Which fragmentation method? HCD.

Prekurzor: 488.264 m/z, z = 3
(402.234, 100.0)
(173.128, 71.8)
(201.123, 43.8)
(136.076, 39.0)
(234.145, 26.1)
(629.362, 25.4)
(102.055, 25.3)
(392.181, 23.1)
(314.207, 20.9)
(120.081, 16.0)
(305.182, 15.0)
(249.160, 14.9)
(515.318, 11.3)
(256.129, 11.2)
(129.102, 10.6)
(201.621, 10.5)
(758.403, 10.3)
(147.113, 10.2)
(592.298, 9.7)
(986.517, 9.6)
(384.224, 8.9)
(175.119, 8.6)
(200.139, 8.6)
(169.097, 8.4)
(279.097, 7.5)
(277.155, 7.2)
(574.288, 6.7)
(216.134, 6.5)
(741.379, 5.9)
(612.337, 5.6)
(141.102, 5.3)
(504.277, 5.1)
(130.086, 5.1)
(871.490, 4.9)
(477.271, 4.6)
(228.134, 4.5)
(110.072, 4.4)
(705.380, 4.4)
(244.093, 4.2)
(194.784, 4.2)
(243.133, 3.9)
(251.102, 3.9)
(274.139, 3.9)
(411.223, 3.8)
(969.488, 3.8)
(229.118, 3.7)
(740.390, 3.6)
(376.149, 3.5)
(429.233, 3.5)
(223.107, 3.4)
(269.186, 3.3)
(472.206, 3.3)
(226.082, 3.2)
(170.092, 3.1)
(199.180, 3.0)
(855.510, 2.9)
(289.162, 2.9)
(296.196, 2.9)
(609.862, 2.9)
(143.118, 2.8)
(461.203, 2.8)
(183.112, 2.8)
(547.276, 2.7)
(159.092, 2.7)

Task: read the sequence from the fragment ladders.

Precursor m/z 488.264 at 3+ works out to 1461.770 Da neutral mass.

y ladder as read from the C-terminus, with water plus a proton (19.018) as the base:
y1 147.113: +128.095 = K
y2 234.145: +87.032 = S
y3 305.182: +71.037 = A
y4 402.234: +97.052 = P
y5 515.318: +113.084 = L/I
y6 629.362: +114.044 = N
y7 758.403: +129.041 = E
y8 871.490: +113.087 = L/I
y9 986.517: +115.027 = D
How far from the last y ion to MH+? 476.26 = a gap, left open

The b series is read from the N-terminus and starts from a proton (1.007):
b2 201.123: +200.116 = a gap, perhaps L/I + S, or T + V
b3 314.207: +113.084 = L/I
b4 477.271: +163.064 = Y
b5 592.298: +115.027 = D
b6 705.380: +113.082 = L/I

Putting the steps together: [200.116]LYDLENLPASK. This is not a full sequence. Leu and Ile weigh the same, so both are written L.

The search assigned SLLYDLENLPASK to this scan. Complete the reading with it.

The gap of 200.116 is SL, calculated 200.116.
The whole peptide comes to 1461.772 Da, against 1461.770 measured.

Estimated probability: 99%
Ion assignments: 102.055 -> Imm-E, 129.102 -> y1-H2O, 130.086 -> y1-NH3, 136.076 -> Imm-Y, 141.102 -> internal PA-CO, 147.113 -> y1, 169.097 -> internal PA, 173.128 -> a2, 183.112 -> b2-H2O, 200.139 -> internal NL-CO, 201.123 -> b2, 201.621 -> y4²⁺, 216.134 -> y2-H2O, 226.082 -> internal EN-H2O, 228.134 -> internal NL, 229.118 -> internal DL, 234.145 -> y2, 243.133 -> internal LE, 244.093 -> internal EN, 249.160 -> y5-H2O²⁺, 251.102 -> internal YD-CO, 256.129 -> internal PAS, 277.155 -> internal LY, 279.097 -> internal YD, 296.196 -> b3-H2O, 305.182 -> y3, 314.207 -> b3, 384.224 -> y4-H2O, 392.181 -> internal LYD, 402.234 -> y4, 472.206 -> internal DLEN, 477.271 -> b4, 515.318 -> y5, 574.288 -> b5-H2O, 592.298 -> b5, 612.337 -> y6-NH3, 629.362 -> y6, 705.380 -> b6, 740.390 -> y7-H2O, 741.379 -> y7-NH3, 758.403 -> y7, 871.490 -> y8, 969.488 -> y9-NH3, 986.517 -> y9